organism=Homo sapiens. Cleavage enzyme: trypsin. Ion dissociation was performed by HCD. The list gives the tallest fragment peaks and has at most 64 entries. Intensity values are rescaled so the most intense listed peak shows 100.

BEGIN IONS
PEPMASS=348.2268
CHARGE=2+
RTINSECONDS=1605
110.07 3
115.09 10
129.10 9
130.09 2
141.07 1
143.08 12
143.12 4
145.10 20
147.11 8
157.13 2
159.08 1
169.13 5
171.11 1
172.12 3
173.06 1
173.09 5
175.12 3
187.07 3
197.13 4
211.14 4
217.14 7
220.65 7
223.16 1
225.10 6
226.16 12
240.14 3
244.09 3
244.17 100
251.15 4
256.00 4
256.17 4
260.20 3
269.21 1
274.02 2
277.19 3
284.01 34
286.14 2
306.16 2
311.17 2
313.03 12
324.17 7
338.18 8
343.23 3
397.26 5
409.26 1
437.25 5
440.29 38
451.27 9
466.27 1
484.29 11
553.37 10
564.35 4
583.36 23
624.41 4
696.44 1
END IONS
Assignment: AAIPVPK (prob. 99%)
PTMs: none; Chemical formula: C33H58N8O8; Theoretical neutral mass: 694.4378 Da; Error: +1.8 ppm; Species: Homo sapiens; Precursor neutral mass: 694.439 Da
Ion assignments: 115.09: a2, 129.10: y1-18, 130.09: y1-17, 143.08: b2, 147.11: y1, 169.13: int. PV-28, 197.13: int. PV, 211.14: int. IP, 220.65: y4^2, 226.16: y2-18, 244.17: y2, 256.17: b3, 277.19: y5^2, 343.23: y3, 440.29: y4, 553.37: y5, 624.41: y6